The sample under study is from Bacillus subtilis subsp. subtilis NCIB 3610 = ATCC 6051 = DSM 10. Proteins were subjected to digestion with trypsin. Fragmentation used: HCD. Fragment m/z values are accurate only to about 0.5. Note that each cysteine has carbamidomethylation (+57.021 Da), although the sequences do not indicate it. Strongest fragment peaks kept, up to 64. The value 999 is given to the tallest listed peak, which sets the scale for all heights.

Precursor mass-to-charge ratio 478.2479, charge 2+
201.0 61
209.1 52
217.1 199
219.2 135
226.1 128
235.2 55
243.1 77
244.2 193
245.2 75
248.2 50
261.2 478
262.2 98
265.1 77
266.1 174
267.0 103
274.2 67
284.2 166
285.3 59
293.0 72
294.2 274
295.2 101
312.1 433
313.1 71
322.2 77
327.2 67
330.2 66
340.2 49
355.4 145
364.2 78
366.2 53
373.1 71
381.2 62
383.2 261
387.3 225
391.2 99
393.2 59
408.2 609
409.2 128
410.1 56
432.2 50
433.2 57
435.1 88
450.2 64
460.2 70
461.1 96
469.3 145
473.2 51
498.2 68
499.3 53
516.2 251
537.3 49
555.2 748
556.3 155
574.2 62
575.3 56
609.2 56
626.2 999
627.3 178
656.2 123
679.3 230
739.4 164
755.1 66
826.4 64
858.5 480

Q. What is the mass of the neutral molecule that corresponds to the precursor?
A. It is 954.481 Da, since (m/z − 1.00728) × 2 gives that value.

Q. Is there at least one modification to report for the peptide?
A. No.

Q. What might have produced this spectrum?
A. ESIAFFNK
Assignment confidence: 99%

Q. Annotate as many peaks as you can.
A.
b2	217.1
y2-18	243.1
y2-17	244.2
y2	261.2
b3-18	312.1
b3	330.2
a4	373.1
b4-18	383.2
y3-17	391.2
y3	408.2
y3 M+1	409.2
precursor-18(2+)	469.3
y4-18	537.3
y4	555.2
y4 M+1	556.3
y5-17	609.2
y5	626.2
y5 M+1	627.3
y6	739.4
y7	826.4